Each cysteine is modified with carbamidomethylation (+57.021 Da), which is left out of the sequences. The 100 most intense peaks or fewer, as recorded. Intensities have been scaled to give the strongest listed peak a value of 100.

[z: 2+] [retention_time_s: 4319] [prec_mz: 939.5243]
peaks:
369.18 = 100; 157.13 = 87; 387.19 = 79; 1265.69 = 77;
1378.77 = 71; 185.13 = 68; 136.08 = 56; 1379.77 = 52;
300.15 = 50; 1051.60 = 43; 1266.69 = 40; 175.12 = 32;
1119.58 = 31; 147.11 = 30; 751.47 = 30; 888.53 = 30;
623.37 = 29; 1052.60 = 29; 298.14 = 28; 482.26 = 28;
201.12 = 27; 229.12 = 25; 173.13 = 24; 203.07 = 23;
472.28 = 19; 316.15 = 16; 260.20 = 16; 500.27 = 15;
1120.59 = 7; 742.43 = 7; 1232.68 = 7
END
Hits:
1) ALN(deam)SIIDVYHKYSLIK (99%)
Modifications: deamidation on N3; Formula: C88H140N20O25; Monoisotopic mass: 1877.0299 Da; Precursor error: +2.2 ppm; Explained intensity: 93%; Bond coverage: 11 of 15; Source protein: Protein S100-A8 (S100A8, P05109); Position in protein: 8-23
Peak identities: immonium Y (136.08), y1 (147.11), a2 (157.13), int(SI-CO) (173.13), b2 (185.13), int(SI) (201.12), int(N(deam)S) (203.07), int(LN(deam)) (229.12), y2 (260.20), int(LN(deam)S-H2O) (298.14), b3 (300.15), int(LN(deam)S) (316.15), b4-H2O (369.18), b4 (387.19), a5 (472.28), b5-H2O (482.26), b5 (500.27), y5 (623.37), y6 (751.47), y7 (888.53), y8 (1051.60), y8 iso1 (1052.60), y10 (1265.69), y10 iso1 (1266.69), y11 (1378.77), y11 iso1 (1379.77)

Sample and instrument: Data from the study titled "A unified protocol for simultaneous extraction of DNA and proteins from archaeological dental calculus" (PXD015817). Source species: Homo sapiens. Calculus UV irradiated, milled and subsampled; proteins extracted with the unified DNA/protein protocol or modified FASP from 2 or 10 mg; tryptic digests run by nanoLC-MS/MS on a Q Exactive HF with an ACQUITY UPLC M-Class system. Sample details: material: archaeological dental calculus. Digestion enzyme: trypsin.